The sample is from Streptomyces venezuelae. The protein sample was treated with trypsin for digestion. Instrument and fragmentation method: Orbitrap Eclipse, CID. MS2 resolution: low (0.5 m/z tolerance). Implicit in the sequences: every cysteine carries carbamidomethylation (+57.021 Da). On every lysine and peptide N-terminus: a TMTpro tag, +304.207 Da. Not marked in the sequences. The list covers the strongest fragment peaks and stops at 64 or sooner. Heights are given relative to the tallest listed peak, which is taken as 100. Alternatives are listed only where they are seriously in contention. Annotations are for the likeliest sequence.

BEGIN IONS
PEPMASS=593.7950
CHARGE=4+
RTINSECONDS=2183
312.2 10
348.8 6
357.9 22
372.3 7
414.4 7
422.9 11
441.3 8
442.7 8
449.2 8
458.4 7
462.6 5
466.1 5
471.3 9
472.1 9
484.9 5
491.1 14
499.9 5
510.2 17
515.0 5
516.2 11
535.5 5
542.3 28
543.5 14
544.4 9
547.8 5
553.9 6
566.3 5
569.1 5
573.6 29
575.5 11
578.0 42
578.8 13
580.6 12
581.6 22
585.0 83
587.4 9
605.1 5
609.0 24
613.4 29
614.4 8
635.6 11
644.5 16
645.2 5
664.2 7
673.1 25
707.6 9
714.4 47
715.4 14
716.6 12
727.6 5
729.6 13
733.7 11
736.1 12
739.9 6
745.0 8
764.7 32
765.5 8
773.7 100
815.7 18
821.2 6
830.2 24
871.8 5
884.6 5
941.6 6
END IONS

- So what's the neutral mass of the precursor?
  2371.151 Da, found by subtracting 1.00728 from the m/z and multiplying the difference by 4.

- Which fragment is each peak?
  312.2 is y_2 +HR; 441.3 is y_3 +E; 542.3 is y_4 +T; 613.4 is y_5 +A; 714.4 is y_6 +T; 357.9 is y_6++; 884.6 is y_8 +GL; 941.6 is y_9 +G; 471.3 is y_9++; 515.0 is y_10++ +S; 729.6 is y_15++; 815.7 is y_17++ +TA; 372.3 is b_4++; 422.9 is b_5++ +T; 458.4 is b_6++ +A; 644.5 is b_10++; 673.1 is b_11++ +G; 745.0 is b_13++ +SG; 773.7 is b_14++ +G; 830.2 is b_15++ +L; 635.6 is b_10-H2O++; 707.6 is b_12-H2O++; 736.1 is b_13-H2O++; 609.0 is b_9++ or y_19+++; 764.7 is y_16++ or b_14-H2O++; 614.4 is y_5 isotope; 715.4 is y_6 isotope

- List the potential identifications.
  PM(ox)GHTATAEAGSGGLTATEHR
Confidence in the match: 0.98
Competing matches: n/a

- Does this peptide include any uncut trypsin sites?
  The peptide contains none.

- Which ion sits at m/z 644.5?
  The ion at m/z 644.5 is b_10++, corresponding to the first 10 residues (PMGHTATAEA), charge 2+.

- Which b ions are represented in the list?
  b4, b5, b6, b10, b11, b13, b14 and b15.

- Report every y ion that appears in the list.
  y2, y3, y4, y5, y6, y8, y9, y10, y15 and y17.